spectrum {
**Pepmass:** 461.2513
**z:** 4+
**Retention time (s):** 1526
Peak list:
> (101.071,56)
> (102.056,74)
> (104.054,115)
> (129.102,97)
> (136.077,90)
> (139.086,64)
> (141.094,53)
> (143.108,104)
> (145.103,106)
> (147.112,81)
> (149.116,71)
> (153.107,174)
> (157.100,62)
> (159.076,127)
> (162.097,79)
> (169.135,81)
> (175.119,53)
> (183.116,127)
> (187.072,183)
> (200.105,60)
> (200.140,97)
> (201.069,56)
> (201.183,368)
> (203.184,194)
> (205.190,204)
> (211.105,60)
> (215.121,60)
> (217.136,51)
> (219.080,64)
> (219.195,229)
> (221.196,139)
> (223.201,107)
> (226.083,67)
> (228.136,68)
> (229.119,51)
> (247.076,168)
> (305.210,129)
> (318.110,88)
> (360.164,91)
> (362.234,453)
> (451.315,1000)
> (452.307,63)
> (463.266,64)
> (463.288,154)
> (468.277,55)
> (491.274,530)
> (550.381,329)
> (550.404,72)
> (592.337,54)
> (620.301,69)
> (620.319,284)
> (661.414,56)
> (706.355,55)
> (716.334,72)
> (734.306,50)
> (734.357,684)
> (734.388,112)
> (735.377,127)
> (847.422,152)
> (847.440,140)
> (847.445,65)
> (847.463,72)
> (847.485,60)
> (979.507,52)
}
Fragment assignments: 451.315 [y1]; 734.357 [b4]; 491.274 [b2]; 362.234 [b1]; 550.381 [y2]; 620.319 [b3]; 187.072 [int DA]; 463.288 [a2]; 305.210 [intact tag]; 159.076 [int DA-CO]; 104.054 [immonium M]; 318.110 [int MDA]; 716.334 [b4-H2O]; 847.445 [b5]; 847.485 [y5-NH3]; 101.071 [immonium Q]; 661.414 [y3-NH3]
Top hit: [+304.2054]-GEENLMDAQVK[+304.2054] (prob. 99%)
Calculated mass: 1840.9814 Da
Precursor error: -2.9 ppm
Explained intensity: 49%
Bond coverage: 7 of 10
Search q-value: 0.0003
From protein: T-complex protein 1 subunit theta (CCT8, A0ABI7Y1X6)
Residues: 271-281
Precursor neutral mass: 1840.976 Da

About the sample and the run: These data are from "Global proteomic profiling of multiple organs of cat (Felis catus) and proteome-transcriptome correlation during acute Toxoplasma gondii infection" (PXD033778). Sample from Felis catus. Experimental condition: time: 7 days post-infection. The digest was prepared with trypsin. Recorded on TripleTOF 5600.